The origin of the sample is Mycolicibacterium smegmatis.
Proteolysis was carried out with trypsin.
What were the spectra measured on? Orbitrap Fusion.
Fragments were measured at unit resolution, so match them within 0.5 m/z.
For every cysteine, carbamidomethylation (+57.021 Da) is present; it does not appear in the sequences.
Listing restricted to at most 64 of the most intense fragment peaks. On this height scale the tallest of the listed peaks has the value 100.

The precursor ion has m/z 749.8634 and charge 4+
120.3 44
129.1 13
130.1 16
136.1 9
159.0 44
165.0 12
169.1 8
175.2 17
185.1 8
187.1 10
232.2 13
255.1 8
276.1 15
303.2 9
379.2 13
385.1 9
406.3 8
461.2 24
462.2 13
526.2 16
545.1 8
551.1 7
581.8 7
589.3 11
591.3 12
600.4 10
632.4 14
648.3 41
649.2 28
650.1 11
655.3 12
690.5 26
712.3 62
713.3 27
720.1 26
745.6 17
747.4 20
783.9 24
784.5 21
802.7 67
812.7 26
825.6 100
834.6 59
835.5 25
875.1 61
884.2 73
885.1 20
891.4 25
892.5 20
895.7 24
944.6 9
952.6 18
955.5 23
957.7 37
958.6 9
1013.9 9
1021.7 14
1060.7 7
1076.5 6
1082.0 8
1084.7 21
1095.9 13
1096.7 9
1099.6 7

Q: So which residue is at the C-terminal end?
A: Arginine, i.e. R.

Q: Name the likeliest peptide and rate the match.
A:
#1 GTIDGRPVGVFSHDQTVFQGSVGEM(ox)FGR (near certain)

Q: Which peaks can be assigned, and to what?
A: 175.2 -> y(1) | 232.2 -> y(2) | 379.2 -> y(3) | 526.2 -> y(4) | 655.3 -> y(5) | 712.3 -> y(6) | 406.3 -> y(7)^2 | 955.5 -> y(9) | 159.0 -> b(2) | 600.4 -> b(6) | 952.6 -> b(10) | 1099.6 -> b(11) | 720.1 -> b(14)^2 | 783.9 -> b(15)^2 | 834.6 -> b(16)^2 | 884.2 -> b(17)^2 | 957.7 -> b(18)^2 | 1021.7 -> b(19)^2 | 825.6 -> b(16)-H2O^2 | 875.1 -> b(17)-H2O^2 | 1084.7 -> b(21)-H2O^2 | 745.6 -> p-H2O^4 | 120.3 -> imm. F | 713.3 -> y(6)+i

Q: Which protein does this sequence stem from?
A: Propionyl-CoA carboxylase beta chain (MSMEG_6391, A0R616), residues 79 to 106.